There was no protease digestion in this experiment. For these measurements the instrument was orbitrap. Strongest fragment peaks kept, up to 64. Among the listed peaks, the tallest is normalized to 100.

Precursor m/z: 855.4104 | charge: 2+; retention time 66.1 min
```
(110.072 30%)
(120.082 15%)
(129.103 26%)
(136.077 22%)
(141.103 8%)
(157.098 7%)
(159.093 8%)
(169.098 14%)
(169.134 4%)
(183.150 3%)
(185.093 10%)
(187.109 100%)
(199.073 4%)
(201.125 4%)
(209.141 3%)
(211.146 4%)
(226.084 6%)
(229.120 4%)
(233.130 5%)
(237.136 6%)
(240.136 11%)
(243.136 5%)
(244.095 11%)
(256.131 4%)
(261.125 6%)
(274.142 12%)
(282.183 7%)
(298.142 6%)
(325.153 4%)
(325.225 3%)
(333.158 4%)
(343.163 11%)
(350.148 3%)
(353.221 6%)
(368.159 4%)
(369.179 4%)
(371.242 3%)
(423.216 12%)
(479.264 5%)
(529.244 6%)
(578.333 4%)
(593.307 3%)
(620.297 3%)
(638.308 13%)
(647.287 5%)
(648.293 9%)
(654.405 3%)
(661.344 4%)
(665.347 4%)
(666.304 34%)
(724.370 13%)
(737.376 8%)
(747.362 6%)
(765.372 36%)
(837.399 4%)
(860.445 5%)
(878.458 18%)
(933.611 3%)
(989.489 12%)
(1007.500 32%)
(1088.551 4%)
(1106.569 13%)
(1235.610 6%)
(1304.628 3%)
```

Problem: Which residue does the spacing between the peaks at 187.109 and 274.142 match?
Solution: The gap equals 87.033 and corresponds to serine (S), which has a residue mass of 87.032.

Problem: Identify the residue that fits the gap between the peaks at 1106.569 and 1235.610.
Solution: For a gap of 129.041, the match is glutamate (E), with residue mass 129.043.

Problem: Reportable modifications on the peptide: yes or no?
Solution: No, there is none to report.

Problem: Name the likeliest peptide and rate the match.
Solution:
- ENVWHVLEVESNSPA: confident

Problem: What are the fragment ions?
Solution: 110.072 [immonium H], 157.098 [internal-SP-28], 159.093 [immonium W], 169.098 [y2-18], 185.093 [internal-SP], 187.109 [y2], 201.125 [internal-EV-28], 209.141 [internal-HV-28], 226.084 [b2-18], 229.120 [internal-EV], 237.136 [internal-HV], 243.136 [internal-LE], 244.095 [b2], 256.131 [y3-18], 274.142 [y3], 325.153 [b3-18], 343.163 [b3], 423.216 [internal-VWH], 479.264 [internal-HVLE], 529.244 [b4], 638.308 [a5], 648.293 [b5-18], 666.304 [b5], 737.376 [a6], 747.362 [b6-18], 765.372 [b6], 860.445 [b7-18], 878.458 [b7], 989.489 [b8-18], 1007.500 [b8], 1088.551 [b9-18], 1106.569 [b9], 1235.610 [b10], 1304.628 [b11-18]